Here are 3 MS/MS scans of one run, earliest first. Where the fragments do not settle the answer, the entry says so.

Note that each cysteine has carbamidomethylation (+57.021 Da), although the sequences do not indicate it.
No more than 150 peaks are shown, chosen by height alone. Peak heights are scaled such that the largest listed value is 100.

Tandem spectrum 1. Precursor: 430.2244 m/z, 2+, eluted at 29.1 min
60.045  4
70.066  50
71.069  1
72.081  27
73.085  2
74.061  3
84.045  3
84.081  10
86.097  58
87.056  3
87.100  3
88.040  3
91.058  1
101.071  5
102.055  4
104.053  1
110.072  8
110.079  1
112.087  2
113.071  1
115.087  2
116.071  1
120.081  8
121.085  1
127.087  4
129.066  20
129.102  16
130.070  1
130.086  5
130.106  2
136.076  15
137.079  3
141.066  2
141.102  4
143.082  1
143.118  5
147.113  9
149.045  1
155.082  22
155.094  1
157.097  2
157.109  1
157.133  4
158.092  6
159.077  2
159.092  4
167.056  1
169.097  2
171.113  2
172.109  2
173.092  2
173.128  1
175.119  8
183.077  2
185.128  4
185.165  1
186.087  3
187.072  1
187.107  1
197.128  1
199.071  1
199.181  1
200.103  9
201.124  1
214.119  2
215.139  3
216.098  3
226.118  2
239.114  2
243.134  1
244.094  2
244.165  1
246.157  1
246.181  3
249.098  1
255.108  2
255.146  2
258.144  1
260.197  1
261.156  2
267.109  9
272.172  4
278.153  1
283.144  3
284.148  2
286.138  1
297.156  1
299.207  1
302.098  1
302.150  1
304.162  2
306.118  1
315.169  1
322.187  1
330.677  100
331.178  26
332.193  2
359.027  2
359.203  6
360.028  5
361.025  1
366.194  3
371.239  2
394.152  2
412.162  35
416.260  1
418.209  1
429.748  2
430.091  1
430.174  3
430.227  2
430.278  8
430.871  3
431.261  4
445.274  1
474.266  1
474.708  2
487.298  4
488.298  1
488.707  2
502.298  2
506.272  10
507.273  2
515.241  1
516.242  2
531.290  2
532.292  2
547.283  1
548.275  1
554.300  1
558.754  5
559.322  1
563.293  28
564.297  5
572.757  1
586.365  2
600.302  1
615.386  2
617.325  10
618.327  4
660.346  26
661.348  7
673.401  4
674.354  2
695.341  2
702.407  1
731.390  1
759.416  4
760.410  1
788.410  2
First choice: no confident match

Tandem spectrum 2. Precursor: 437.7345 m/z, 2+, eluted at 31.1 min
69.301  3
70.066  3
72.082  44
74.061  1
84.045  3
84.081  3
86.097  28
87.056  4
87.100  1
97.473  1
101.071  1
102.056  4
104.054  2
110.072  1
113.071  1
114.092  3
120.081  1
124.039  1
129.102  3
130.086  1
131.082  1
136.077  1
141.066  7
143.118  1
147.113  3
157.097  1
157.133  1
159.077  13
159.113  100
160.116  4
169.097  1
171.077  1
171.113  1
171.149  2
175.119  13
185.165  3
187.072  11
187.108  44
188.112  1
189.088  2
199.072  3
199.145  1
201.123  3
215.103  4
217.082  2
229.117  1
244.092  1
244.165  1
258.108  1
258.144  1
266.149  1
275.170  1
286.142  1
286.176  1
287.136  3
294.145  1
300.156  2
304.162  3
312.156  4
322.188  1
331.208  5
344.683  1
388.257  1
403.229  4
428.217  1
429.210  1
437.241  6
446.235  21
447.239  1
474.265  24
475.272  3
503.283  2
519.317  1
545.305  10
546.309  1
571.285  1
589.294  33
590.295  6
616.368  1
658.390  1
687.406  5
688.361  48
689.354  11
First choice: SVVDAVER
Match confidence: strong
Alternative assignments: -
Peak annotations: 159.113 [a2]; 688.361 [y6]; 187.108 [b2]; 72.082 [V immonium]; 589.294 [y5]; 474.265 [y4]; 159.077 [internal DA-CO]; 175.119 [y1]; 187.072 [internal DA]; 590.295 [y5 M+1]; 160.116 [a2 M+1]; 215.103 [internal VD]; 403.229 [y3]; 102.056 [E immonium]; 201.123 [internal VE-CO]; 84.045 [E-H2O immonium]; 475.272 [y4 M+1]; 287.136 [y2-NH3]; 304.162 [y2]; 300.156 [internal AVE]; 171.149 [internal VV-CO]; 143.118 [internal AV-CO]; 188.112 [b2 M+1]; 286.176 [b3]; 286.142 [y5-H2O++]; 199.145 [internal VV]; 169.097 [b2-H2O]; 344.683 [y6++]; 571.285 [y5-H2O]; 171.113 [internal AV]; 229.117 [internal VE]

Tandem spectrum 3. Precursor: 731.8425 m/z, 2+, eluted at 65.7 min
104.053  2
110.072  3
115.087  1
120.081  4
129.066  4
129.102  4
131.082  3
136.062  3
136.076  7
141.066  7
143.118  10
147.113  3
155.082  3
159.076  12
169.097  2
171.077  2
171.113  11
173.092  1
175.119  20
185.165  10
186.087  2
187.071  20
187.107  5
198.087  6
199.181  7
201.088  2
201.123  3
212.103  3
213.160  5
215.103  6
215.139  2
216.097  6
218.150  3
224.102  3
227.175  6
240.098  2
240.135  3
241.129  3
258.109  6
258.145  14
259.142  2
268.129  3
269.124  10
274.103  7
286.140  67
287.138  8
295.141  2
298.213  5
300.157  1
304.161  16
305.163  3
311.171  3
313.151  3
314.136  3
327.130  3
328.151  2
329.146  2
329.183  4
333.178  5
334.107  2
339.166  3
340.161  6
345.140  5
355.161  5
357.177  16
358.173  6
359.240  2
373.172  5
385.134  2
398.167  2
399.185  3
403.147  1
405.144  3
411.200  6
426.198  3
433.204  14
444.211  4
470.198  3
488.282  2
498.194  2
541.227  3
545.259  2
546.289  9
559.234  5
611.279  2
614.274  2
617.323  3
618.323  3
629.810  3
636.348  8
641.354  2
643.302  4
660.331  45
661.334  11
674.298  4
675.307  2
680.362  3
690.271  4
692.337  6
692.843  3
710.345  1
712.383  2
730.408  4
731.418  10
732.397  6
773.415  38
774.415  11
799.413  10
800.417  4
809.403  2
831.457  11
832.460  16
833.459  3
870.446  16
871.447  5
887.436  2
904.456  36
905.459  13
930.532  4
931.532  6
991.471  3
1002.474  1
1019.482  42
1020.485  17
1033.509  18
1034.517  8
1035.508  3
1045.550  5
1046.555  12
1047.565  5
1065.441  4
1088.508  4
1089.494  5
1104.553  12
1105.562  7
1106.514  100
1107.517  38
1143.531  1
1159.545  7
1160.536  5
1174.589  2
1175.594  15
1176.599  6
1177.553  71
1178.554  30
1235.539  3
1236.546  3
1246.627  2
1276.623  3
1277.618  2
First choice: no confident match
Some peaks fit a peptide that may have been co-isolated: VLSTDGHIVEGNYEFTVDAK/3 at m/z 732.02, with 147.113 [y1]; 213.160 [b2]; 218.150 [y2]; 333.178 [y3]; 680.362 [y6]; 710.345 [b7]; 809.403 [y7]; 1143.531 [y10]

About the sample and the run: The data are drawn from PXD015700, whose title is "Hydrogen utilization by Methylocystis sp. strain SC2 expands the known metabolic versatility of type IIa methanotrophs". The sample was sourced from Methylocystis hydrogenophila. Recorded for this sample: strain: SC2; material: cells. The enzyme used for digestion was trypsin. Acquisition instrument: Q Exactive.